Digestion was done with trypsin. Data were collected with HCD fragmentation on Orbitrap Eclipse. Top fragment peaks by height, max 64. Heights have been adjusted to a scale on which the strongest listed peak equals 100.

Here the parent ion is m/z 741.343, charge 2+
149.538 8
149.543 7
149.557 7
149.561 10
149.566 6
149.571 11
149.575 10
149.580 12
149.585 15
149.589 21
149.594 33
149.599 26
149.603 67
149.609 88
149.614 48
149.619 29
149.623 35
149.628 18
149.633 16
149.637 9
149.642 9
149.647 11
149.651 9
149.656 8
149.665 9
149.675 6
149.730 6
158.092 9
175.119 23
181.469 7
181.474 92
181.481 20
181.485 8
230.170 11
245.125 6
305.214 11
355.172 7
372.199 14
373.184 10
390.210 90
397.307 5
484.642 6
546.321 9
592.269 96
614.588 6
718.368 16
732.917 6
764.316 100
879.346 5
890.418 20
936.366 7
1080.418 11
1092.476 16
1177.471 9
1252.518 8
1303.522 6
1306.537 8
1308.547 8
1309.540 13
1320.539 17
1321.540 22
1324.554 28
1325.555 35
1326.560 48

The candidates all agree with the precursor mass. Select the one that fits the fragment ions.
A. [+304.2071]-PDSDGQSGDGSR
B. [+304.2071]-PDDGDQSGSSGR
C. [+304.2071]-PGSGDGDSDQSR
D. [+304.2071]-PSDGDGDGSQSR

The answer is C, [+304.2071]-PGSGDGDSDQSR.

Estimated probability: 99%
Peaks accounted for:
mz,ion
158.09,y1-NH3+
175.12,y1+
245.13,y2-NH3+
305.21,intact tag
372.20,y3-H2O+
373.18,y3-NH3+
390.21,y3+
546.32,b3+
592.27,y5+
718.37,b5+
764.32,y7+
879.35,y8+
890.42,b7+
936.37,y9+
1080.42,y11+
1092.48,b9+